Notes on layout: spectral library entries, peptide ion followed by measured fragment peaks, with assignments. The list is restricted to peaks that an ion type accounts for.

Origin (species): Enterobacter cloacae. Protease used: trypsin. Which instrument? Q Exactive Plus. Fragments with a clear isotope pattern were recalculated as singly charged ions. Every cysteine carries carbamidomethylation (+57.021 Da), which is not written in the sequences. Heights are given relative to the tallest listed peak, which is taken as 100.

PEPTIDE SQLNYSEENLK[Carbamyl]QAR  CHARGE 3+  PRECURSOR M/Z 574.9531
m/z 175.12 intensiteit 100 [y(1)]
m/z 216.10 intensiteit 84 [b(2)]
m/z 136.08 intensiteit 65 [immonium Y]
m/z 374.21 intensiteit 58 [y(3)]
m/z 545.32 intensiteit 50 [y(4)]
m/z 528.29 intensiteit 38 [y(4)-NH3]
m/z 772.45 intensiteit 29 [y(6)]
m/z 246.16 intensiteit 24 [y(2)]
m/z 606.29 intensiteit 22 [b(5)]
m/z 329.18 intensiteit 20 [b(3)]
m/z 199.07 intensiteit 20 [b(2)-NH3]
Confidence: 90%